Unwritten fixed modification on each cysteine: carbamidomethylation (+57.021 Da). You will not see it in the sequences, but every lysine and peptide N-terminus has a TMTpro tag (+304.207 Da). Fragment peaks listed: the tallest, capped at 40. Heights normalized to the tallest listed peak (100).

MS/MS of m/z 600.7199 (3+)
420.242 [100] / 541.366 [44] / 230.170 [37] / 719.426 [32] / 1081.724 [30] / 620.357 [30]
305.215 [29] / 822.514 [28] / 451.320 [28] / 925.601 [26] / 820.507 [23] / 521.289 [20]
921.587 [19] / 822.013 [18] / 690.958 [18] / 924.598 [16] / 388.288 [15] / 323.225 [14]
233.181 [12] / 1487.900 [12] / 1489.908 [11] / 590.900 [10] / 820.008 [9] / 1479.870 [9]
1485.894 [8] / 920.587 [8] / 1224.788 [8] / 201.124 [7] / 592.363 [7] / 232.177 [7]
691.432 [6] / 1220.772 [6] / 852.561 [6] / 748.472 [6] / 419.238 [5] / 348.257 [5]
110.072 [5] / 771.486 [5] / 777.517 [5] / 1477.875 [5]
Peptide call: N[Deamidated]TVVPTKK
Assignment confidence: near certain, 99%
Could also be: none
Modified residues: deamidation on N1 | Bond coverage: 5 of 7 | From protein: Endoplasmic reticulum chaperone BiP (HSPA5, P11021) | Species: Homo sapiens | Precursor neutral mass: 1799.138 Da | Residues the ladder does not order: P5-K7
Fragment annotation: 201.12: internal TV; 305.22: whole tag; 420.24: b1; 451.32: y1; 521.29: b2; 541.37: y4²⁺; 590.90: y5²⁺; 592.36: a3; 620.36: b3; 690.96: y7²⁺; 691.43: a4; 719.43: b4; 1081.72: y4

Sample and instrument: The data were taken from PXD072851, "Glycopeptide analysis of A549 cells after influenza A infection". Cleavage enzyme: trypsin. Note that fragmentation was by HCD.